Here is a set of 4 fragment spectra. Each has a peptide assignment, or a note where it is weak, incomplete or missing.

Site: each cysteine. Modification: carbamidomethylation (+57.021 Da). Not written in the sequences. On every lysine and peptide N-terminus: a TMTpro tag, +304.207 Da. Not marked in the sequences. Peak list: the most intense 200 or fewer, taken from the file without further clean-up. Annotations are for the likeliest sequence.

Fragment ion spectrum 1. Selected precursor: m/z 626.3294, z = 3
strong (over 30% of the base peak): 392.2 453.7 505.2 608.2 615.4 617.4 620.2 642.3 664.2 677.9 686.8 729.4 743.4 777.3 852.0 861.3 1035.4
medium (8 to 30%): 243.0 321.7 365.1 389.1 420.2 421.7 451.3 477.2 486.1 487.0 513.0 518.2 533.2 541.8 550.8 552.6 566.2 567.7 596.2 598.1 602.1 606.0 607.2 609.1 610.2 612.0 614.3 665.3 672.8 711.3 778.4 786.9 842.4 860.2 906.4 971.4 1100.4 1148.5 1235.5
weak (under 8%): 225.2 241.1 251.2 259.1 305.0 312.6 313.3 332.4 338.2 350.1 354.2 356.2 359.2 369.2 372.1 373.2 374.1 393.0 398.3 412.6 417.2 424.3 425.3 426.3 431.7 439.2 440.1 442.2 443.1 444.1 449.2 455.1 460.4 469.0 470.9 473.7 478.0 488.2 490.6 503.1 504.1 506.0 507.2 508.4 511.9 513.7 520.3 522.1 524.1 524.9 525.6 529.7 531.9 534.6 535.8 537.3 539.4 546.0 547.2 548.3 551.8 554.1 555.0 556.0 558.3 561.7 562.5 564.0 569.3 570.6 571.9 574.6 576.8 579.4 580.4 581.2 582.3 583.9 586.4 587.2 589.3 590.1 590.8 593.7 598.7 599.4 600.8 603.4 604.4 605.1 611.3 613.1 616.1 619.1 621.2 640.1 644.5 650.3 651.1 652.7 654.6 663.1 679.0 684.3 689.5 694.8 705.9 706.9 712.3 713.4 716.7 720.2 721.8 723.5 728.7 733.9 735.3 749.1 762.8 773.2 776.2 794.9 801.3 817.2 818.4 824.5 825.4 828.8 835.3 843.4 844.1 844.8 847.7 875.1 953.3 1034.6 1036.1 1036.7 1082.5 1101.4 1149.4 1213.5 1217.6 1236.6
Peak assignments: -
Ranking: unassigned
Observed mass: 1875.966 Da

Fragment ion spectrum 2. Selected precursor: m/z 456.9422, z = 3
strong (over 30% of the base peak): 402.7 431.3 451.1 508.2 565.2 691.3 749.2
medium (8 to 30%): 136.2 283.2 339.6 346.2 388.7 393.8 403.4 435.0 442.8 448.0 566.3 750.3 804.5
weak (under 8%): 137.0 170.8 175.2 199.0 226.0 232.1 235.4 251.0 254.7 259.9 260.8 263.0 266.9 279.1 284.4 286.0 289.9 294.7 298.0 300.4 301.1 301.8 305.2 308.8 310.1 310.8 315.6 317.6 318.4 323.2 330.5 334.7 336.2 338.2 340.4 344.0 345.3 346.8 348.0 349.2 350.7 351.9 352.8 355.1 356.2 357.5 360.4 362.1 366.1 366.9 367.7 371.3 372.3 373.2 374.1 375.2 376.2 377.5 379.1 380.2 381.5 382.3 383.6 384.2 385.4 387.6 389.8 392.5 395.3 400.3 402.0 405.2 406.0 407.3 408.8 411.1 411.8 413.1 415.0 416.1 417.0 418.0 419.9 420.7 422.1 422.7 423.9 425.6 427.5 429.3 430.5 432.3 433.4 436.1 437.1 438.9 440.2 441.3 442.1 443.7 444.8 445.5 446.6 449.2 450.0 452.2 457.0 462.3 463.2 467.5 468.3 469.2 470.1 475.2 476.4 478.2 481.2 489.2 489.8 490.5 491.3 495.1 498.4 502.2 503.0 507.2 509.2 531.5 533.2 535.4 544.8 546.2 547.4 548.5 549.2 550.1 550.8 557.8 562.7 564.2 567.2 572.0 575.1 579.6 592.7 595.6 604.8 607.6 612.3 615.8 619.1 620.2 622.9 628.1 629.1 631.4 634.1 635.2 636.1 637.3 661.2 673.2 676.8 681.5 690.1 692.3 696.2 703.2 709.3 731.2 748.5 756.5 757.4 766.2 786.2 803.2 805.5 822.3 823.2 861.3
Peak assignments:
m/z 508.2: y2
m/z 565.2: y3
m/z 283.2: y3++
m/z 339.6: y4++
m/z 749.2: y5
m/z 375.2: y5++
m/z 620.2: b2
m/z 691.3: b3
m/z 346.2: b3++
m/z 804.5: b4
m/z 402.7: b4++
m/z 431.3: b5++
m/z 393.8: b4-H2O++
m/z 509.2: y2 isotope
m/z 566.3: y3 isotope
m/z 692.3: b3 isotope
m/z 750.3: y5 isotope
m/z 805.5: b4 isotope
Ranking:
1. WEALGGK	0.99
Share of listed intensity explained: 61%
Observed mass: 1367.805 Da

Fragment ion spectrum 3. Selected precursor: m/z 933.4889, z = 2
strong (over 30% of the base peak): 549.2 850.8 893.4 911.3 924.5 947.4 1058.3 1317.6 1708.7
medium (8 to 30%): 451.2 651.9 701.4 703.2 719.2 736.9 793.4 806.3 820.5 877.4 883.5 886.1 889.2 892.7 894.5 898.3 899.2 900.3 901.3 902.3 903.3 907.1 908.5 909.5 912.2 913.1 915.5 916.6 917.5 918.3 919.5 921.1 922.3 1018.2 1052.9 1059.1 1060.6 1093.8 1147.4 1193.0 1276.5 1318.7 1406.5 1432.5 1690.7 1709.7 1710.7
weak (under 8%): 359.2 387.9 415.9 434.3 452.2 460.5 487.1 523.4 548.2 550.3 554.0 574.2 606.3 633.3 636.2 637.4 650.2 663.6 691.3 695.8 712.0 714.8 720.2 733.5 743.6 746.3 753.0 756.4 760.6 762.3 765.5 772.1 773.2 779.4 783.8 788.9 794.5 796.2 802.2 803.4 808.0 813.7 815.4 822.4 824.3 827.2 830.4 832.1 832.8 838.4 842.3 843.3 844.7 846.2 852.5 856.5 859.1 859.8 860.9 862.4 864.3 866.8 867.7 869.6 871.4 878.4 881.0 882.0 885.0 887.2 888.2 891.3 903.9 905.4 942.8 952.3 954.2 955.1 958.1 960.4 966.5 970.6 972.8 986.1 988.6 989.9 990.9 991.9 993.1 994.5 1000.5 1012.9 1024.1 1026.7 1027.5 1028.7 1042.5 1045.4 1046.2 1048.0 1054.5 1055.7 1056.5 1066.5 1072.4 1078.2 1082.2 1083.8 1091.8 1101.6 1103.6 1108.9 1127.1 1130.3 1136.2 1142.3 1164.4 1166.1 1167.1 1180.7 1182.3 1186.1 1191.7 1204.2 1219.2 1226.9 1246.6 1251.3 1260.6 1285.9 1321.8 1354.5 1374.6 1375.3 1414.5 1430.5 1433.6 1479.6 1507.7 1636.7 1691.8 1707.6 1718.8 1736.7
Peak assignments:
m/z 359.2: y3
m/z 703.2: y6
m/z 947.4: y8
m/z 1060.6: y9
m/z 1260.6: y11
m/z 1317.6: y12
m/z 1432.5: y13
m/z 434.3: b1
m/z 549.2: b2
m/z 606.3: b3
m/z 806.3: b5
m/z 919.5: b6
m/z 1507.7: b11
m/z 1042.5: y9-H2O
m/z 701.4: b4-H2O
m/z 924.5: precursor-H2O++
m/z 550.3: b2 isotope
m/z 1318.7: y12 isotope
m/z 1433.6: y13 isotope
Ranking:
1. EDGLSLPFGWTPSR	0.99
Share of listed intensity explained: 18%
From protein: Eosinophil peroxidase (EPX, P11678)
Observed mass: 1864.963 Da

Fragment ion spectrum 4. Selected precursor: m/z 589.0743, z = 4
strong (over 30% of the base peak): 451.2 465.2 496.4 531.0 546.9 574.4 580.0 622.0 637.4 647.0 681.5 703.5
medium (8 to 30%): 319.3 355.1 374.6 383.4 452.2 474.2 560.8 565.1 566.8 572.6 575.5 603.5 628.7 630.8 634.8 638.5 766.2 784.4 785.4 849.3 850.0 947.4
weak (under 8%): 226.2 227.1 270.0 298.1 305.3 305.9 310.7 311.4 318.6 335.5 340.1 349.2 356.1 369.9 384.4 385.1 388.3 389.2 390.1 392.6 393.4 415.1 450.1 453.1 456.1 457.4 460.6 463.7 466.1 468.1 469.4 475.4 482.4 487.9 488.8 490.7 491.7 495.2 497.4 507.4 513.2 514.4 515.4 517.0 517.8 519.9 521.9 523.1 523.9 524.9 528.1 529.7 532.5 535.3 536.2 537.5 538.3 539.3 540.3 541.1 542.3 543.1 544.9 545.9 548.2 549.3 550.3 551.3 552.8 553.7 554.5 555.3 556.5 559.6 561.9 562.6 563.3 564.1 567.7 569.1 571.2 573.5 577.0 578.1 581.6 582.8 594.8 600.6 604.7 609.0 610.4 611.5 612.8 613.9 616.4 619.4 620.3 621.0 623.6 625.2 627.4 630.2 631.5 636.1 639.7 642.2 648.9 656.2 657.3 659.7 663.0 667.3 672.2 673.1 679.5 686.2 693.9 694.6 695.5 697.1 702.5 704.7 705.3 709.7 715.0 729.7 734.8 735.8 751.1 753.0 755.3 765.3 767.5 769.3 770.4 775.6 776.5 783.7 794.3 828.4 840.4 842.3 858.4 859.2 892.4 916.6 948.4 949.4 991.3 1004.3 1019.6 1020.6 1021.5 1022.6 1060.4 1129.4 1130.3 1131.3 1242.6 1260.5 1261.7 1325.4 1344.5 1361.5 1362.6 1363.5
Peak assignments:
m/z 451.2: y1
m/z 637.4: y2
m/z 319.3: y2++
m/z 383.4: y3++
m/z 496.4: y5++
m/z 546.9: y6++
m/z 603.5: y7++
m/z 647.0: y8++
m/z 703.5: y9++
m/z 828.4: y11++
m/z 539.3: b2
m/z 610.4: b3
m/z 784.4: b5
m/z 947.4: b6
m/z 531.0: b7++
m/z 574.4: b8++
m/z 1260.5: b9
m/z 630.8: b9++
m/z 681.5: b10++
m/z 619.4: y2-H2O
m/z 622.0: b9-H2O++
m/z 849.3: b13-H2O++
m/z 785.4: y10++ or b12-H2O++
m/z 452.2: y1 isotope
m/z 611.5: b3 isotope
m/z 620.3: y2-H2O isotope
m/z 638.5: y2 isotope
m/z 948.4: b6 isotope
m/z 1261.7: b9 isotope
Ranking:
1. YAASSYLSLTPEQWK picked at isotope +1	0.99
Share of listed intensity explained: 60%
Observed mass: 2352.268 Da (M+1 peak)

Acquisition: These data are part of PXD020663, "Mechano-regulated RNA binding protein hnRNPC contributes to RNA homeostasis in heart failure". Source species: Homo sapiens. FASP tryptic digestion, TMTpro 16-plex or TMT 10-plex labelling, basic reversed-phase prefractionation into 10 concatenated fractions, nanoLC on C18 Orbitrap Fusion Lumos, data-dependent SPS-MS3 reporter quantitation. Proteolysis was carried out with trypsin. Instrument: Orbitrap Fusion Lumos; fragmentation: CID. Fragments were measured at unit resolution, so match them within 0.5 m/z.